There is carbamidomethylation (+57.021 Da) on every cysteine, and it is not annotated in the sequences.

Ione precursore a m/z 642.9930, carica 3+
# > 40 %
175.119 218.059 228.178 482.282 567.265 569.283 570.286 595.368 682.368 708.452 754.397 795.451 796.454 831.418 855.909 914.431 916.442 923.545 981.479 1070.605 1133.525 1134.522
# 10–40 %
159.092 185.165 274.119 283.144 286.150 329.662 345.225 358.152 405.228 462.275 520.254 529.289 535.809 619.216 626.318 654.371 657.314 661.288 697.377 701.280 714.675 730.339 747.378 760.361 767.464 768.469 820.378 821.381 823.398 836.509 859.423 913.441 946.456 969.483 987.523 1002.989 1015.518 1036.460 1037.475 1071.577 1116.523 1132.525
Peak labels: immonium W (159.092); y1 (175.119); b2 (286.150); y3 (405.228); y4 (520.254); b4 (569.283); a5 (654.371); y5 (657.314); b5 (682.368); b6 (795.451); y6 (820.378); y9 (1132.525)
Rank 1: REPWLLPSQYHDMVR
P(correct): 99%
Next best: none found
Mods: none
Mass error: +0.1 ppm
Bonds covered: 9 of 14
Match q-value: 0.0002
Protein match: Neutral alpha-glucosidase AB (GANAB, F7C4H8)
Position in protein: 706-720
Protein's organism: Equus caballus
Precursor neutral mass: 1925.957 Da
Order not fixed by the main ion series: R1-E2, P3-W4, P7-Q9, M13-V14

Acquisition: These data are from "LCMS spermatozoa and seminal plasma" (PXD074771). The analysed material came from Equus caballus. Proteolysis was carried out with trypsin. Spectra were recorded on Q Exactive HF using HCD fragmentation.